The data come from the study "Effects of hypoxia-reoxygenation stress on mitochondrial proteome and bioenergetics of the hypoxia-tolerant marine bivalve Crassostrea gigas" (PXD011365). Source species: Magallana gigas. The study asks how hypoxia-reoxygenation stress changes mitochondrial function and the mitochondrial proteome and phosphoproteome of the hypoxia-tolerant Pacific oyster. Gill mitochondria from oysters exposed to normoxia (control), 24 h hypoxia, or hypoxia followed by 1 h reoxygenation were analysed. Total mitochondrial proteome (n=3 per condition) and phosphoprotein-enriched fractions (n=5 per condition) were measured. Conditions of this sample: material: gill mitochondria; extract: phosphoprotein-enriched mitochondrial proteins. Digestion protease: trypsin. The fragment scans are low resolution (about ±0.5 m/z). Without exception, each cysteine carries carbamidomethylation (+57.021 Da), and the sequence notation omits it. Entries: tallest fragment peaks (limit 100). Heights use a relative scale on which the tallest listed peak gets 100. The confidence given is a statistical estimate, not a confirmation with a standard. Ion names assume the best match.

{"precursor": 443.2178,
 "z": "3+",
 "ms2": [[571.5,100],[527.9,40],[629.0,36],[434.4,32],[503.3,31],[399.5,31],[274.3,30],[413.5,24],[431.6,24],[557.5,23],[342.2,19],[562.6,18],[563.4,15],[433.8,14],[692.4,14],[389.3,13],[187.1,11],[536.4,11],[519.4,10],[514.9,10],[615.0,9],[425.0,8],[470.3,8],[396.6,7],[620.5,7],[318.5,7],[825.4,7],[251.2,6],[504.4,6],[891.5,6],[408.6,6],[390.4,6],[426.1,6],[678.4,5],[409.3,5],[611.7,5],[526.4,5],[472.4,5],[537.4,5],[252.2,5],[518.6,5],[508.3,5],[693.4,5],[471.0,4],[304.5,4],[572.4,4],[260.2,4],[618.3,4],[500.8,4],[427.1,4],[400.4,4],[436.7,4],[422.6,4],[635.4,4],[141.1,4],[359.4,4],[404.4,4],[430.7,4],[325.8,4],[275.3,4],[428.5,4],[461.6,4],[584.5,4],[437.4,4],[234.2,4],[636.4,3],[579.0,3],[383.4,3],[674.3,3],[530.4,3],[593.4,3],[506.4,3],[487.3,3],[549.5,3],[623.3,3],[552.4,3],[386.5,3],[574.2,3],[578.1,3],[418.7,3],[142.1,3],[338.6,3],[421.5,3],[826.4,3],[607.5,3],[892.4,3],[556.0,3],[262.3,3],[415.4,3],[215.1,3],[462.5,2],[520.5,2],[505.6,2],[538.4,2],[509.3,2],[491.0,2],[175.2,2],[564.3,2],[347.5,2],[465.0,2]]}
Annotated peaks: 175.2 is y1 +R, 274.3 is y2 +V, 389.3 is y3 +D, 503.3 is y4 +N, 891.5 is y8, 514.9 is y9++ +H, 571.5 is y10++ +L, 629.0 is y11++ +D, 187.1 is b2 +AD, 678.4 is b7, 825.4 is b8 +F, 413.5 is b8++, 527.9 is b10++ +ND, 562.6 is y10-H2O++, 504.4 is y4 isotope, 826.4 is b8 isotope, 892.4 is y8 isotope
Candidate peptides: {"ADLHPSGFNDVR": 0.99}
Formula: C57H86N18O19; Calculated mass: 1326.6317 Da; Backbone bonds with an ion: 9 of 11; Precursor neutral mass: 1326.632 Da; Stretches of unproven order: P5-G7